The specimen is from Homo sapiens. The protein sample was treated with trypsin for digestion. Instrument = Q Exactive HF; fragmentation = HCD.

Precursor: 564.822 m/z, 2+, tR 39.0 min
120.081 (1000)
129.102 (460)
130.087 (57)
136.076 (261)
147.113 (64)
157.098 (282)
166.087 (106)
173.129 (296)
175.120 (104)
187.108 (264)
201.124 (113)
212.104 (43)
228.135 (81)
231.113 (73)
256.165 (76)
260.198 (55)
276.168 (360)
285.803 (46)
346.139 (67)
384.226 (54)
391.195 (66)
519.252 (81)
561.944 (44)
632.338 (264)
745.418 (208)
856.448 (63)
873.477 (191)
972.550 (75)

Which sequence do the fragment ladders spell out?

The 2+ precursor at m/z 564.822 corresponds to a neutral mass of 1127.629 Da.

y series, read from the C-terminus, starting from water plus a proton (19.018):
y1 175.120: +156.102 = R
y2 276.168: +101.048 = T
y3 391.195: +115.027 = D
y4 519.252: +128.057 = Q
y5 632.338: +113.086 = L/I
y6 745.418: +113.080 = L/I
y7 873.477: +128.059 = Q
y8 972.550: +99.073 = V
From the final y ion to the whole peptide (MH+): 156.09 = a gap consistent with R, or G + V

b ladder, starting at 1.007 for a proton, read from the N-terminus:
b? 157.098: +156.091 = a gap consistent with R, or G + V
b? 256.165: +99.067 = V
b? 384.226: +128.061 = Q

Sequence with mass gaps: (156.091 Da)VQLLQDTR. L is written for L/I.

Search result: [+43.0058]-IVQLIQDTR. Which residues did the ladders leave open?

156.091 Da is [+43.0058]-I, whose residues add up to 156.090.
The peptide's calculated mass is 1127.630 Da.

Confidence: highly likely
Peak assignments: 129.102: a1; 157.098: b1; 175.120: y1; 228.135: int. VQ; 256.165: b2; 276.168: y2; 384.226: b3; 391.195: y3; 519.252: y4; 632.338: y5; 745.418: y6; 856.448: y7-NH3; 873.477: y7; 972.550: y8